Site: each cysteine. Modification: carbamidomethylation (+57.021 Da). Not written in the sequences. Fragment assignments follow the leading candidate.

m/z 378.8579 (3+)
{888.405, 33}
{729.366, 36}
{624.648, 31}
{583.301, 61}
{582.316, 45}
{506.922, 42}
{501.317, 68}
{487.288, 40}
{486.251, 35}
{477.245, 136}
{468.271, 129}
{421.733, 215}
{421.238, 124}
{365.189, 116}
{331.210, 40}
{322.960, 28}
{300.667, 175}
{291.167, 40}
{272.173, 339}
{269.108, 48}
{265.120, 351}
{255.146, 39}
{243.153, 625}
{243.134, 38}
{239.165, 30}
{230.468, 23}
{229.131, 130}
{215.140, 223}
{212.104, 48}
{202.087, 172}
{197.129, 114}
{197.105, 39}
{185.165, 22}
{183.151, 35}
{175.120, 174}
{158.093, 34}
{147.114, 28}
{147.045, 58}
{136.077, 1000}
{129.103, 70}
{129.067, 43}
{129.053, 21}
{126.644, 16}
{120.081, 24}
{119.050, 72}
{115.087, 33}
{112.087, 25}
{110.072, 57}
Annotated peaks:
| m/z | ion |
|---|---|
| 175.120 | y1 |
| 272.173 | y2 |
| 243.153 | y4++ |
| 300.667 | y5++ |
| 729.366 | y6 |
| 365.189 | y6++ |
| 421.733 | y7++ |
| 486.251 | y8++ |
| 158.093 | y1-NH3 |
| 255.146 | y2-NH3 |
| 468.271 | y4-NH3 |
| 583.301 | y5-NH3 |
| 477.245 | y8-H2O++ |
| 265.120 | a2 |
| 215.140 | internal-EI-CO |
| 243.134 | internal-EI |
| 112.087 | imm R-NH3 |
| 136.077 | imm Y |
Matches: {"YEIEN[Deamidated]GRPR": 0.99}
Elemental formula: C48H75N15O17 | Theoretical neutral mass: 1133.5465 Da | Share of listed intensity explained: 70% | Bond coverage: 7 of 8 | From protein: ADP-ribose pyrophosphatase, mitochondrial (NUDT9, Q9BW91) | Location: 140-148 | Protein's organism: Homo sapiens | Order taken from the database: G6-R7

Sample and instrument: organism=Homo sapiens. Fragmentation used: HCD.